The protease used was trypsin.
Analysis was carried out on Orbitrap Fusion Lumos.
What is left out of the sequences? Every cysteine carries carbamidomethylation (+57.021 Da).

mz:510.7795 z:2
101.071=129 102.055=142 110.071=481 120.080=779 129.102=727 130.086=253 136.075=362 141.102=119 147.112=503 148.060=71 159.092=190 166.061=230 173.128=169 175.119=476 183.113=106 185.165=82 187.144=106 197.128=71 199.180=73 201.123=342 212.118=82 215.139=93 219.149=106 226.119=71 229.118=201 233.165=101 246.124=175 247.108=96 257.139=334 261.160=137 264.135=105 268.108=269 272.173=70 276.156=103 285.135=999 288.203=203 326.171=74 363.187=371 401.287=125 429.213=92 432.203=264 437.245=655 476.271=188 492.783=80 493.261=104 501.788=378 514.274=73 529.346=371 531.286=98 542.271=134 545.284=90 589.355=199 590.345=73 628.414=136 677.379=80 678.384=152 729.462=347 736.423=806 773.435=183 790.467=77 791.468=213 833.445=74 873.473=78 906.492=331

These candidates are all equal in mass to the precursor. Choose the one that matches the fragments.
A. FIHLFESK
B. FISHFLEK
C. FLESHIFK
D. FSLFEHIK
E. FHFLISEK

E fits best. Count of matched b and y ions: 5 for A, 5 for B, 4 for C, 3 for D and 10 for E.

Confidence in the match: almost certain, 99%
Assignments:
mz,ion
147.112,y1
276.156,y2
363.187,y3
476.271,y4
589.355,y5
736.423,y6
437.245,y7^2
285.135,b2
432.203,b3
545.284,b4
129.102,y1-H2O
130.086,y1-NH3
257.139,a2
173.128,internal-IS-CO
183.113,internal-IS-H2O
201.123,internal-IS
233.165,internal-FL-CO
261.160,internal-FL
102.055,E immonium
110.071,H immonium
120.080,F immonium